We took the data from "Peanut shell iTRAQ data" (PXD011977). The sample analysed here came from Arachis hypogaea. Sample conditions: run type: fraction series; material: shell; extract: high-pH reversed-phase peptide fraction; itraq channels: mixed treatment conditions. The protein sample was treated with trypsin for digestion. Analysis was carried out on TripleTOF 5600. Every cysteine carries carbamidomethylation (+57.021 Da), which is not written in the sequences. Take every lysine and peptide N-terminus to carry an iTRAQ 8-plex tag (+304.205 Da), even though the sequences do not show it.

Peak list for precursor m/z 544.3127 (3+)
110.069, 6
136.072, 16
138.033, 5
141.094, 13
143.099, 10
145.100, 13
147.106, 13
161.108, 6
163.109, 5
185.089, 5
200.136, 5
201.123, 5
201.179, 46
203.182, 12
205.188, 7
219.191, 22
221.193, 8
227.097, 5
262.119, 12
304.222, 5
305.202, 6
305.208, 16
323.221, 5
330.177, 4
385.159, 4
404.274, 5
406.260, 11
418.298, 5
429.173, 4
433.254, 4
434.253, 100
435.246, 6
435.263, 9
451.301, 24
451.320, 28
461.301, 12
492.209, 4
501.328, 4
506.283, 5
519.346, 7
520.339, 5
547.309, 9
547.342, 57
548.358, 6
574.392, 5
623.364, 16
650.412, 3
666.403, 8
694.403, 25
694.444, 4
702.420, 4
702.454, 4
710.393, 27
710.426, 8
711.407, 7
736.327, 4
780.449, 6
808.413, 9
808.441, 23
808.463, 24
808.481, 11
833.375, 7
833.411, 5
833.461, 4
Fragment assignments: [(451.320, "y1"), (623.364, "y3"), (710.393, "y4"), (434.253, "b1"), (547.342, "b2"), (694.403, "b3"), (808.441, "b4"), (406.260, "a1"), (519.346, "a2"), (666.403, "a3"), (780.449, "a4"), (305.208, "intact tag")]
Hits:
  EIFNISGDK (99%)
Mods: only the fixed ones | Chemical formula: C59[13C]14H119N17[15N]2O22 | Calculated mass: 1629.9187 Da | Precursor mass error: -1.5 ppm | Bond coverage: 7 of 8 | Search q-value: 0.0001